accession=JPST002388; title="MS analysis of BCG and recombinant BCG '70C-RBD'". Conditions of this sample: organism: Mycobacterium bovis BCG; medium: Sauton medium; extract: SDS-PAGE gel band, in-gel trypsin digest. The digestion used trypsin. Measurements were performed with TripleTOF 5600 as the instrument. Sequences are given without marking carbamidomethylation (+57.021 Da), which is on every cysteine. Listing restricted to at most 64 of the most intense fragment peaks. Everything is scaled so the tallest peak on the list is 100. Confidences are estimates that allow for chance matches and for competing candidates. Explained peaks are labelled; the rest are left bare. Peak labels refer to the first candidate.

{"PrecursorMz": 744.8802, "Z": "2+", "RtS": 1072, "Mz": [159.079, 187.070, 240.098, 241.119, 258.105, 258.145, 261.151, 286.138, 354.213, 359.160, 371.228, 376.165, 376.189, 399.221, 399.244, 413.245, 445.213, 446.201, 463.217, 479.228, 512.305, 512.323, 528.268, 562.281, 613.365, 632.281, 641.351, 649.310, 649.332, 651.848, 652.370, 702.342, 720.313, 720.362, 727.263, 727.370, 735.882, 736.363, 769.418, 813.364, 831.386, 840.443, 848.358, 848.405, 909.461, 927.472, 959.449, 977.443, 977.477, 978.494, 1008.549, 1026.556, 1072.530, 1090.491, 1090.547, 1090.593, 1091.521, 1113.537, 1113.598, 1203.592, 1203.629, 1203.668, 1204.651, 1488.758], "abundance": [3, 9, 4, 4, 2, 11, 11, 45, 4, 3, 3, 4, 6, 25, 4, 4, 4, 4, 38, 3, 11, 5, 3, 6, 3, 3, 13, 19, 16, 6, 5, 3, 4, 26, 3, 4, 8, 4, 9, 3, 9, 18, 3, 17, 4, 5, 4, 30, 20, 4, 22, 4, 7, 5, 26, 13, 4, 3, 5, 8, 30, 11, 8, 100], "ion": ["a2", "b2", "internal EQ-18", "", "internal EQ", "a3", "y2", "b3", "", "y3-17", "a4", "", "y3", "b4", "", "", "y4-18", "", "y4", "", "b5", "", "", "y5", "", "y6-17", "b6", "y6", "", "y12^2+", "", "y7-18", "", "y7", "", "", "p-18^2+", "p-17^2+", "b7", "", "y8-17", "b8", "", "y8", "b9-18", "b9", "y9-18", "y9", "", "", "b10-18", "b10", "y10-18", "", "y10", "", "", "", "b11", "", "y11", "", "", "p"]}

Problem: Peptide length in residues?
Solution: 14 residues long.

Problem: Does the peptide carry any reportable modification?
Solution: No.

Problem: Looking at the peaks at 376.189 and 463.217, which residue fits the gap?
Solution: The match is serine (S): gap 87.028, residue mass 87.032.

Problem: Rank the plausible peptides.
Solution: {"DAVLLEQASVSDNK": "very strong, 99%"}

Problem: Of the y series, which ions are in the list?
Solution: y2, y3, y4, y5, y6, y7, y8, y9, y10, y11 and y12.